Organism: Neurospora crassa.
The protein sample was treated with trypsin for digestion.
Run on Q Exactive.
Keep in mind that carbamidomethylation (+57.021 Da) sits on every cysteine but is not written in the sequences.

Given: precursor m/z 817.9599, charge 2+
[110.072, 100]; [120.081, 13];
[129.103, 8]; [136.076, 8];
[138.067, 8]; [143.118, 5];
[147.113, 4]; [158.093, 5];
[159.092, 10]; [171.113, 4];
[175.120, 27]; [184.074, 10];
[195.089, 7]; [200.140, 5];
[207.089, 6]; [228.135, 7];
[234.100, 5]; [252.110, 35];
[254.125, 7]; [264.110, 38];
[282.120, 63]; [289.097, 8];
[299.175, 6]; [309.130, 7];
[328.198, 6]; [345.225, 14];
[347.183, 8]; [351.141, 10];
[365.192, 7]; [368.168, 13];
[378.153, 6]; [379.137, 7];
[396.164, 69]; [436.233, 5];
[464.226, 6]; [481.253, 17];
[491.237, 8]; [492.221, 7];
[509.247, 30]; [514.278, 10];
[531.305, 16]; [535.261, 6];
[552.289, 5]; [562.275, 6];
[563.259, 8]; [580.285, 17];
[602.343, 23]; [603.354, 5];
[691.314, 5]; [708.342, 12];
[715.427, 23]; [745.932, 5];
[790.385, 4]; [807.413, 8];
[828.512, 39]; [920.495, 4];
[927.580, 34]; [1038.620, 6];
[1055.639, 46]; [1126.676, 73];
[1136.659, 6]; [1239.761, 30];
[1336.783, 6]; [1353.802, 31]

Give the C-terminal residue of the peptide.
R (arginine).

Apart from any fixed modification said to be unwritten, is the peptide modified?
No.

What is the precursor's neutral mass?
By the relation M = (m/z − 1.00728) × 2, M is 1633.905 Da.

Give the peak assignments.
110.072,imm H
143.118,int(GL-CO)
158.093,y1-NH3
159.092,imm W
171.113,int(GL)
175.120,y1
195.089,int(GH)
200.140,int(NL-CO)
228.135,int(NL)
252.110,int(HN)
254.125,a3
264.110,b3-H2O
282.120,b3
309.130,int(GHN)
328.198,y3-NH3
345.225,y3
365.192,int(HNL)
368.168,a4
378.153,b4-H2O
379.137,b4-NH3
396.164,b4
436.233,int(HNLA)
481.253,a5
491.237,b5-H2O
492.221,b5-NH3
509.247,b5
514.278,y4-NH3
531.305,y4
552.289,a6
562.275,b6-H2O
563.259,b6-NH3
580.285,b6
602.343,y5
691.314,b7-NH3
708.342,b7
715.427,y6
745.932,y13++
790.385,b8-NH3
807.413,b8
828.512,y7
920.495,b9
927.580,y8
1038.620,y9-NH3
1055.639,y9
1126.676,y10
1239.761,y11
1336.783,y12-NH3
1353.802,y12

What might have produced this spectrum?
1. SGHNLAQVLLAWGLR 99%

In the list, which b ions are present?
b3, b4, b5, b6, b7, b8 and b9.